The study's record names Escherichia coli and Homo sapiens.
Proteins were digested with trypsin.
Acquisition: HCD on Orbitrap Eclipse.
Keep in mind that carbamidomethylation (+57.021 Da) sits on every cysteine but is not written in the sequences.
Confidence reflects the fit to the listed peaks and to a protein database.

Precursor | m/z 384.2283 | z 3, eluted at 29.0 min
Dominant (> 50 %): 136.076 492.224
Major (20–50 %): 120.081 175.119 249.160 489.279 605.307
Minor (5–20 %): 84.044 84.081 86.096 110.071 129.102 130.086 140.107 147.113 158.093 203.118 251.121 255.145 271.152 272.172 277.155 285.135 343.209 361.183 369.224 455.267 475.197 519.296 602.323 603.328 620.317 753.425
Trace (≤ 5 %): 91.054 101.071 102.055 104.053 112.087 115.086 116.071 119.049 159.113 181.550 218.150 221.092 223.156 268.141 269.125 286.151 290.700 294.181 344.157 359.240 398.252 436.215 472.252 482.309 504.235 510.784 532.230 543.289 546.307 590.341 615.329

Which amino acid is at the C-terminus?
Arginine [R].

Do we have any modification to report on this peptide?
No, none.

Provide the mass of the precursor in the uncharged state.
The calculation (m/z − 1.00728) × 3 returns 1149.663 Da.

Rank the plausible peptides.
LQRPLAEAPR, almost certain, 99%

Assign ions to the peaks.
{"Imm-E-H2O": 84.04, "Imm-L/I": 86.10, "Imm-Q": 101.07, "Imm-E": 102.06, "Imm-R-NH3": 112.09, "y1-NH3": 158.09, "y1": 175.12, "y2-NH3": 255.15, "y2": 272.17, "y3": 343.21, "b3": 398.25, "y8 2+": 455.27, "y4": 472.25, "y9-NH3 2+": 510.78, "y9 2+": 519.30, "y5": 543.29, "y7": 753.43}

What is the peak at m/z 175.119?
m/z 175.119 is labelled y1, which refers to the last residue (R), charge 1+.